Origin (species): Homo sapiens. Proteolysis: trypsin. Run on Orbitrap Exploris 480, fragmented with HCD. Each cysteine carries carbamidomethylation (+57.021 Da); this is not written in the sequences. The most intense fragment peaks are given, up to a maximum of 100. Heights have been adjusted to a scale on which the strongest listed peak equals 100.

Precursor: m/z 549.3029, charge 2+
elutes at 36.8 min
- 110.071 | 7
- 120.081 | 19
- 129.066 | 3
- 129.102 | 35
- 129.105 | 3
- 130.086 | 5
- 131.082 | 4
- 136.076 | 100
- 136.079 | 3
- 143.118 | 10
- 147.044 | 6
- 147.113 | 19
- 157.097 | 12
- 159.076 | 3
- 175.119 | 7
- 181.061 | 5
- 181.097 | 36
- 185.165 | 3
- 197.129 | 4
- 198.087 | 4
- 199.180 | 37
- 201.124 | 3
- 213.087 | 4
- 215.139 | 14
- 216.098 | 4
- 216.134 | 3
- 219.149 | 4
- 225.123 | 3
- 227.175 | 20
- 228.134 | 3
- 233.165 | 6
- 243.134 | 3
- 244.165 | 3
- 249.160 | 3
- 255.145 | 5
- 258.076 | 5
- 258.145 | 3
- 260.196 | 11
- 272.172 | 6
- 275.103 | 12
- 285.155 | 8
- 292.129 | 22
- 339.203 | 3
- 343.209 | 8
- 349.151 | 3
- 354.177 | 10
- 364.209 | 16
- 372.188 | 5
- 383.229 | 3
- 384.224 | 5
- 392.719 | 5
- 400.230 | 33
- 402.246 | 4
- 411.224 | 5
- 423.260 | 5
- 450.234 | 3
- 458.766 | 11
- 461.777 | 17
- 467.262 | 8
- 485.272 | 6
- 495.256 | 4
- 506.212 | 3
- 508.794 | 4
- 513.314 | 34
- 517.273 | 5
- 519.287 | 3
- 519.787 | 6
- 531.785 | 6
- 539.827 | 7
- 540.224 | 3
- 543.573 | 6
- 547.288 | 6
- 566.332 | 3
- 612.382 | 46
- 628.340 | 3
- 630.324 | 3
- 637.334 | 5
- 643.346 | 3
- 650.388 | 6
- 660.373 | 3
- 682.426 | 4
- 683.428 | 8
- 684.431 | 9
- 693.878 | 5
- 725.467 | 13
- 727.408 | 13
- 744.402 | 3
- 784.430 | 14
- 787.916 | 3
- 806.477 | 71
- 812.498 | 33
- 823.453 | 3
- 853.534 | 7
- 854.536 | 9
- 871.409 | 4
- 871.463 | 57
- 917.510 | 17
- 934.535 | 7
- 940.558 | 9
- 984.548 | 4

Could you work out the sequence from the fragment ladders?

The neutral mass calculated from the precursor m/z 549.3029 and charge 2+ is 1096.591 Da.

Start at 19.018 (water plus a proton) and follow the y series from the C-terminus:
y1 147.113: +128.095 = K
y2 260.196: +113.083 = L/I
y3 423.260: +163.064 = Y
y5 650.388: +227.128 = a gap that could be A + R, or L/I + N, or Q + V
y ion 806.477: +156.089 = a gap that could be R, or G + V
y ion 934.535: +128.058 = Q
Difference between MH+ and the last y ion: 163.06 = Y

b ions read from the N-terminal end; the starting point is a proton (1.007):
b2 292.129: +291.122 = a gap that could be Q + Y
b3 349.151: +57.022 = G

The complement of y 650.388 lies 99.07 from b 349.151: V

That gives YQGV(227.128 Da)YLK; these steps do not settle the rest. L = Leu or Ile.

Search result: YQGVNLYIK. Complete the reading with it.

Gap 227.128 -> NL (227.127)
Calculated mass 1096.592 Da; observed 1096.591 Da.

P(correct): 99%
Marked peaks:
129.102,y1-H2O
130.086,y1-NH3
136.076,immonium Y
147.113,y1
260.196,y2
275.103,b2-NH3
285.155,internal QGV
292.129,b2
349.151,b3
384.224,internal GVNL
423.260,y3
650.388,y5
806.477,y7
917.510,y8-NH3
934.535,y8